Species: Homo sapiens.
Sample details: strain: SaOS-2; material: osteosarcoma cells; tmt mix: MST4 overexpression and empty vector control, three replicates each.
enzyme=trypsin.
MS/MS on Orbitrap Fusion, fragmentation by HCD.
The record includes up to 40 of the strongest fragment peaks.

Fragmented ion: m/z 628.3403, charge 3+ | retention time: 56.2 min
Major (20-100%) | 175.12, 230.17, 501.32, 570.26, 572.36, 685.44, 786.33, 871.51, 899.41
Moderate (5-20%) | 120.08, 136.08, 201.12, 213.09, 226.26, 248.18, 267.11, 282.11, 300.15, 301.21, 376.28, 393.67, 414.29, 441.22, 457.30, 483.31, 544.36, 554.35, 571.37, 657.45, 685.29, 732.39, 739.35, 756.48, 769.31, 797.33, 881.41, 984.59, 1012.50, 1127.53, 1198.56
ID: (tmt)-ALSAIADLLTN(deam)EHER (prob. 99%)
Monoisotopic mass: 1881.9999 Da
Mass error: -0.4 ppm
Source protein: Catenin delta-1 (CTNND1, O60716)
Species: Homo sapiens
Precursor neutral mass: 1881.999 Da
Peak assignments:
- 175.12: y1
- 441.22: y3
- 570.26: y4
- 685.29: y5
- 786.33: y6
- 393.67: y6²⁺
- 899.41: y7
- 1012.50: y8
- 1127.53: y9
- 1198.56: y10
- 301.21: b1
- 414.29: b2
- 501.32: b3
- 572.36: b4
- 685.44: b5
- 756.48: b6
- 871.51: b7
- 984.59: b8
- 769.31: y6-NH3
- 881.41: y7-H2O
- 483.31: b3-H2O
- 554.35: b4-H2O
- 544.36: a4
- 657.45: a5
- 201.12: internal-LS
- 267.11: internal-EH
- 300.15: internal-IAD
- 230.17: whole tag